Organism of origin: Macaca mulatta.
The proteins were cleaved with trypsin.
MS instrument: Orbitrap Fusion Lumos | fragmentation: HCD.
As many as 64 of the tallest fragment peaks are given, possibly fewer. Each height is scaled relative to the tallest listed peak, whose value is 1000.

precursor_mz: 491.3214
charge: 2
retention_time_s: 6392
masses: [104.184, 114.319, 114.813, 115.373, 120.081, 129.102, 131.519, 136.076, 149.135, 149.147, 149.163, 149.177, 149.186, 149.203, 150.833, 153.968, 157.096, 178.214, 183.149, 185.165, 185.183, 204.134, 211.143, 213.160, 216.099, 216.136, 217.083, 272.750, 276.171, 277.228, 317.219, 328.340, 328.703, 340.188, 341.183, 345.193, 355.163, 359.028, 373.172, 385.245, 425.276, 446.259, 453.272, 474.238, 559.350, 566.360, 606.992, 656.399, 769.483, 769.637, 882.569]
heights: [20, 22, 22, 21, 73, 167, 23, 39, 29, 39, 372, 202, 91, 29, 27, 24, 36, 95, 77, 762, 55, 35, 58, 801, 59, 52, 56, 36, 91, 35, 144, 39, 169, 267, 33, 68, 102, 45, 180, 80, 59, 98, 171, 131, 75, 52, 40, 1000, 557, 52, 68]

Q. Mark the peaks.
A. 204.134 -> y2 | 317.219 -> y3 | 446.259 -> y4 | 559.350 -> y5 | 656.399 -> y6 | 328.703 -> y6^2 | 769.483 -> y7 | 385.245 -> y7^2 | 882.569 -> y8 | 213.160 -> b2 | 129.102 -> y1-18 | 185.165 -> a2 | 183.149 -> internal-LP-28 | 211.143 -> internal-LP | 340.188 -> internal-PLE | 453.272 -> internal-LPLE

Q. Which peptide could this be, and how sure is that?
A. VLLPLEIGK
Estimated confidence: secure
Lower-ranked matches: -

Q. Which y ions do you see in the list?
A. y2, y3, y4, y5, y6, y7 and y8.

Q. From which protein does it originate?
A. Complement C3 (LOC714514, A0A5F7ZKP5), residues 991 to 999.

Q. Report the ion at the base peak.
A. m/z 656.399: y6, the last 6 residues (PLEIGK), charge 1+.

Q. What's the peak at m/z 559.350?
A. m/z 559.350 is assigned as y5, that is, the last 5 residues (LEIGK), charge 1+.